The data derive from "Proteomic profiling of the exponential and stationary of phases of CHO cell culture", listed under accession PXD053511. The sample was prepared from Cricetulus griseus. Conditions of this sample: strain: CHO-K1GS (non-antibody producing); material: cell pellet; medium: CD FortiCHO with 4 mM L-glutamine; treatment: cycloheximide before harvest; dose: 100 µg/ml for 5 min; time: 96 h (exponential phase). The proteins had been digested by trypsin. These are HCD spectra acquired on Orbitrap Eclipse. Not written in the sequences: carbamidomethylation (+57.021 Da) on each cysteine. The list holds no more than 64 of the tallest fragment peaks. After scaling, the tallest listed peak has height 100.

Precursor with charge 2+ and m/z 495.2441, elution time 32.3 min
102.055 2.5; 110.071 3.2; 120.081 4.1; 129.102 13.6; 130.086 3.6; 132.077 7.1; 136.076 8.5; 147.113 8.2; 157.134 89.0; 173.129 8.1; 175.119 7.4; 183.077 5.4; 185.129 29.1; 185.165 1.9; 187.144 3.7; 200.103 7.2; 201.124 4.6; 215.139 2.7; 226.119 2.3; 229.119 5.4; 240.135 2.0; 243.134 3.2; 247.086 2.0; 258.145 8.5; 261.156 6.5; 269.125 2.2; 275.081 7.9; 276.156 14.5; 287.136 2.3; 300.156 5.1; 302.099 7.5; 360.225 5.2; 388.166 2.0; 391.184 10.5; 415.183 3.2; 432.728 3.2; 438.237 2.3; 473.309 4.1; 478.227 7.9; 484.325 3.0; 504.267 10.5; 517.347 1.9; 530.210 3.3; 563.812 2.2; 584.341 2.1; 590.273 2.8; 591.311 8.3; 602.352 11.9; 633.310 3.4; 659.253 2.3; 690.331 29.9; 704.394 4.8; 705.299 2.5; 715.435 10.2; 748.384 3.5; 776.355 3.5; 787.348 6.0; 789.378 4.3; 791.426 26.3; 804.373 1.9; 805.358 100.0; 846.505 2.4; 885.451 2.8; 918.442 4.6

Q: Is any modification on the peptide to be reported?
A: No, nothing to report.

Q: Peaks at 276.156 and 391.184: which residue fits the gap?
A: The gap comes to 115.028. The residue that fits is aspartate (D), residue mass 115.027.

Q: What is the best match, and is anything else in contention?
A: ALDGELDEK (near certain)

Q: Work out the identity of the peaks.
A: 147.113: y1, 276.156: y2, 391.184: y3, 504.267: y4, 633.310: y5, 690.331: y6, 805.358: y7, 918.442: y8, 185.129: b2, 300.156: b3, 129.102: y1-H2O, 130.086: y1-NH3, 258.145: y2-H2O, 787.348: y7-H2O, 157.134: a2, 201.124: internal LD-CO, 215.139: internal EL-CO, 229.119: internal LD, 243.134: internal EL, 302.099: internal DGE, 415.183: internal LDGE, 102.055: imm E

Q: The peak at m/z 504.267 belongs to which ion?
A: The annotation at m/z 504.267 is y4, which stands for the last 4 residues (LDEK), charge 1+.

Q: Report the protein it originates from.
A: Laminin subunit beta-1 (H671_5g13632, A0A061I094), residues 1763 to 1771 (other genes whose proteins hold it: 2).

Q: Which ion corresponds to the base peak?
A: m/z 805.358 is identified as y7, representing the last 7 residues (DGELDEK), charge 1+.

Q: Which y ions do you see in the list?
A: y1, y2, y3, y4, y5, y6, y7 and y8.